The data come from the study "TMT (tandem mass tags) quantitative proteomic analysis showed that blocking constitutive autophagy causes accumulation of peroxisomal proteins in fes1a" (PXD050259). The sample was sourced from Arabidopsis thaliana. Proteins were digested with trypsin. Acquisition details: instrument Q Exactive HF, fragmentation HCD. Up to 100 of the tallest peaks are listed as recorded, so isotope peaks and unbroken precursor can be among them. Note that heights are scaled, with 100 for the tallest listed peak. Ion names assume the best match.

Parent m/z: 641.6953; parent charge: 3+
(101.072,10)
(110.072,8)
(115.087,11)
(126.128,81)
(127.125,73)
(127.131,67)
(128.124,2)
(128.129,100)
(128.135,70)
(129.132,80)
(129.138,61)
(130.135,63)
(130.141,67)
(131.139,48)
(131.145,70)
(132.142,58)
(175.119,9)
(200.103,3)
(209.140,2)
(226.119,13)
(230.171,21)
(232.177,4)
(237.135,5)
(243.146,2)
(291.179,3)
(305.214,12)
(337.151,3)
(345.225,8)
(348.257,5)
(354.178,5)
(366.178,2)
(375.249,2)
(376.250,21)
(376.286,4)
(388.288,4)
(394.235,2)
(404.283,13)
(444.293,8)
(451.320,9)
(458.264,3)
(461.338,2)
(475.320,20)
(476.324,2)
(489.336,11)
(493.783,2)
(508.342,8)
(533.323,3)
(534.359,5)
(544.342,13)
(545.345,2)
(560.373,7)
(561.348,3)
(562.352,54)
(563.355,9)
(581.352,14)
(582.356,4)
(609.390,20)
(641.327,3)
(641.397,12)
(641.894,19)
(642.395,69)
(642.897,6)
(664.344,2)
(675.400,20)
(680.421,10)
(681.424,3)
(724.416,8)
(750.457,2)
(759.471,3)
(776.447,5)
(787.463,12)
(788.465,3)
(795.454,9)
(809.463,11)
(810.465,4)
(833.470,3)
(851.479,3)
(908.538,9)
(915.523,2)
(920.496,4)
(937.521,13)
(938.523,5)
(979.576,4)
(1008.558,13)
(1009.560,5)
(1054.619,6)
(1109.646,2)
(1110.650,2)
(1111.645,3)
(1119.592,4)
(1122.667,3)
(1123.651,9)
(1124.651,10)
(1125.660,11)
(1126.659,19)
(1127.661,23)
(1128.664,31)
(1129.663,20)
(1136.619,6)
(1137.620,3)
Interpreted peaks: 101.072 -> imm(Q), 110.072 -> imm(H), 126.128 -> tag reporter, 127.125 -> tag reporter, 127.131 -> tag reporter, 128.124 -> tag reporter, 128.129 -> tag reporter, 128.135 -> tag reporter, 129.132 -> tag reporter, 129.138 -> tag reporter, 130.135 -> tag reporter, 130.141 -> tag reporter, 131.139 -> tag reporter, 131.145 -> tag reporter, 132.142 -> tag reporter, 175.119 -> y1, 291.179 -> y5^2, 305.214 -> cleaved tag, 345.225 -> y3, 354.178 -> int(PQQ), 366.178 -> int(EVH), 376.286 -> a1, 404.283 -> b1, 444.293 -> y4, 475.320 -> b2, 476.324 -> b2+i, 534.359 -> a3, 544.342 -> b3-H2O, 545.345 -> b3-H2O+i, 562.352 -> b3, 563.355 -> b3+i, 581.352 -> y5, 582.356 -> y5+i, 680.421 -> y6, 681.424 -> y6+i, 759.471 -> a5, 787.463 -> b5, 788.465 -> b5+i, 809.463 -> y7, 810.465 -> y7+i, 915.523 -> b6, 920.496 -> y8-NH3, 937.521 -> y8, 938.523 -> y8+i, 1008.558 -> y9, 1009.560 -> y9+i, 1119.592 -> y10-NH3, 1136.619 -> y10, 1137.620 -> y10+i
Top candidate: (tmtpro)-VASPQQAQEVHVAVR
Estimated confidence: 0.99
Modifications: a TMTpro tag on the N-terminus
Bond coverage: 12 of 14
Protein: Triosephosphate isomerase, chloroplastic (TIM, Q9SKP6)
Location: 235-249
Order not fixed by the main ion series: P4-Q5, A13-V14